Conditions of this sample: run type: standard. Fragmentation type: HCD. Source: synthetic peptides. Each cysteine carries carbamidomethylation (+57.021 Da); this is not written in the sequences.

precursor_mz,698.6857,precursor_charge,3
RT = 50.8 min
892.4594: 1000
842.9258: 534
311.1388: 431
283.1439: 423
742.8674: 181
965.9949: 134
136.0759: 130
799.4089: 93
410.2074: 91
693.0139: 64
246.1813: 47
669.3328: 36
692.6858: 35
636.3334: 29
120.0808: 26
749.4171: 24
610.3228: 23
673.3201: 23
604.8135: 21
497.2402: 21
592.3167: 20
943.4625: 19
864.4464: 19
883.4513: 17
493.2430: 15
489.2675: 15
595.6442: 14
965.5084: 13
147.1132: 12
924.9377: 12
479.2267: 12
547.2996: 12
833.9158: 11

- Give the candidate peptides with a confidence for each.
  #1 YFVSLFEDKTDLFQDVK, very high

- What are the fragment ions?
  120.0808 [F immonium] | 136.0759 [Y immonium] | 147.1132 [y1] | 246.1813 [y2] | 283.1439 [a2] | 311.1388 [b2] | 410.2074 [b3] | 479.2267 [b4-18] | 489.2675 [y4] | 497.2402 [b4] | 547.2996 [y9^2+] | 592.3167 [b5-18] | 604.8135 [y10^2+] | 610.3228 [b5] | 636.3334 [y5] | 669.3328 [y11^2+] | 673.3201 [b11^2+] | 692.6858 [precursor-18^3+] | 693.0139 [precursor-17^3+] | 742.8674 [y12^2+] | 749.4171 [y6] | 799.4089 [y13^2+] | 833.9158 [y14-18^2+] | 842.9258 [y14^2+] | 864.4464 [y7] | 883.4513 [y15-18^2+] | 892.4594 [y15^2+] | 924.9377 [b15^2+] | 965.9949 [y16^2+]

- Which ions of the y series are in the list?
  y1, y2, y4, y5, y6, y7, y9, y10, y11, y12, y13, y14, y15 and y16.

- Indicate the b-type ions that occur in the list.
  b2, b3, b4, b5, b11 and b15.